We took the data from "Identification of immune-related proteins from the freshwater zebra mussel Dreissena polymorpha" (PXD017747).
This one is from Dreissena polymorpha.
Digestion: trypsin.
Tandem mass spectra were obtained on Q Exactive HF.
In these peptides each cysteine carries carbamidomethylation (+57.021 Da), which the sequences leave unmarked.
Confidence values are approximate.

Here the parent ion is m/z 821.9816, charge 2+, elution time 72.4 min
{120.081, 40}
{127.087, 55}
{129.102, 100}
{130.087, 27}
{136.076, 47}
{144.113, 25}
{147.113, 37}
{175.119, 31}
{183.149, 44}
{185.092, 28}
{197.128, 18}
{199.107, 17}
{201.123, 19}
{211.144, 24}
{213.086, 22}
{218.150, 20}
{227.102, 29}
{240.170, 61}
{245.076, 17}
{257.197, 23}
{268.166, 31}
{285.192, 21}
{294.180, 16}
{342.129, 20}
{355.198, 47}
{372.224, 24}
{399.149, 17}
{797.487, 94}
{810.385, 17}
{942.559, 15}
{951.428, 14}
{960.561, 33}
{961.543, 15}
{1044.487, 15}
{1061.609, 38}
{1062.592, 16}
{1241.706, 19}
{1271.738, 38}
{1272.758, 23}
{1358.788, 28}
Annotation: 147.113 = y1 +K, 218.150 = y2 +A, 797.487 = y8, 960.561 = y9 +Y, 1061.609 = y10 +T, 1271.738 = y12 +PL, 1358.788 = y13 +S, 285.192 = b2 +K[Carbamyl]L, 372.224 = b3 +S, 1241.706 = b11, 129.102 = y1-H2O, 130.087 = y1-NH3, 201.123 = y2-NH3, 268.166 = b2-NH3, 355.198 = b3-NH3, 144.113 = a1, 257.197 = a2, 183.149 = int. PL-CO, 185.092 = int. SP, 211.144 = int. PL, 136.076 = imm. Y
Candidates, best first:
* K[Carbamyl]LSPLTYPQGLALAK | 90%
Modifications: carbamylation on K1 | Precursor mass error: +2.0 ppm | Matched intensity: 63% | Backbone bonds with an ion: 8 of 14 | Organism: Dreissena polymorpha | Neutral mass: 1641.949 Da | Residues whose order the peaks leave open: K1-L2, P4-L5, P8-L11, A12-L13